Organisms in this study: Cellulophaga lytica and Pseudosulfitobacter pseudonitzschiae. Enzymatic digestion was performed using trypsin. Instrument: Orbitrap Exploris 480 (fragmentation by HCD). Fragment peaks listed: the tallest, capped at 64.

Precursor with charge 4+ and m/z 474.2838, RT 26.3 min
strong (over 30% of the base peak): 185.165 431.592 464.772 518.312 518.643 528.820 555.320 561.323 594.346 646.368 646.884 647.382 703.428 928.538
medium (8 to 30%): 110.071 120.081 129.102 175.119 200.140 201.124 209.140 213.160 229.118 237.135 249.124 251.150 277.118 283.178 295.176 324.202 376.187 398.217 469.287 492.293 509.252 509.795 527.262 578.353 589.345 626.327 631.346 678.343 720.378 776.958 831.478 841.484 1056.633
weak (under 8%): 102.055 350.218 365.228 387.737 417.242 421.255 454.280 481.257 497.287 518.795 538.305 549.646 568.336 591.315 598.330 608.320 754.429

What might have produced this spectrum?
IVEFLHVKPGKGPAFVR
Match probability: 0.99

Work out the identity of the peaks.
102.055 imm E; 110.071 imm H; 120.081 imm F; 175.119 y1; 185.165 a2; 201.124 internal-VE-CO; 209.140 internal-HV-CO; 213.160 b2; 229.118 internal-VE; 237.135 internal-HV; 249.124 internal-EF-CO; 251.150 internal-LH; 277.118 internal-EF; 283.178 internal-KPG; 295.176 y5^2; 350.218 internal-LHV; 365.228 internal-HVK; 376.187 internal-VEF; 387.737 y7^2; 398.217 internal-FLH; 421.255 y3; 431.592 y12^3; 464.772 y9^2; 469.287 y13^3; 492.293 y4; 497.287 internal-FLHV; 518.312 y14^3; 518.643 y14^3 iso1; 527.262 internal-EFLH; 528.820 y10^2; 561.323 y15^3; 578.353 y11^2; 589.345 y5; 594.346 y16^3; 646.368 y6; 646.884 y12^2; 647.382 y12^2 iso1; 703.428 y13^2; 776.958 y14^2; 831.478 y8; 841.484 y15^2; 928.538 y9; 1056.633 y10

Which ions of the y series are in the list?
y1, y3, y4, y5, y6, y7, y8, y9, y10, y11, y12, y13, y14, y15 and y16.

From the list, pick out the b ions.
b2.